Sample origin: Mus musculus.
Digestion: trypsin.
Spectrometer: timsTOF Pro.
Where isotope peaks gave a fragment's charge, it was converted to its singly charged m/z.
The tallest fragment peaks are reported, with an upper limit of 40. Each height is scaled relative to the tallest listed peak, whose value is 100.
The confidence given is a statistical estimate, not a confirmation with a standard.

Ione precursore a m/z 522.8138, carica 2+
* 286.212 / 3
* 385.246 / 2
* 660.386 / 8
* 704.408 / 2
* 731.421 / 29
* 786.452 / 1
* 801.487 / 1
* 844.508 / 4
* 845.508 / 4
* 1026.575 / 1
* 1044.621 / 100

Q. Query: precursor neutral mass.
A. Applying (m/z − 1.00728) × 2 yields 1043.613 Da.

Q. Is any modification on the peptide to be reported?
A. Yes, as follows: lactylation on K1.

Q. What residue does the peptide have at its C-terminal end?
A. The residue is lysine (K).

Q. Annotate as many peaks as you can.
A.
  660.386 y5
  731.421 y6 +A
  844.508 y7 +L
  385.246 b3 +K(+72.02)LA
  704.408 b5 +YR
  286.212 a2
  1044.621 precursor
  845.508 y7 M+1

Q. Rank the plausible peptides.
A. K(+72.02)LAYRPPK
Posterior probability: 90%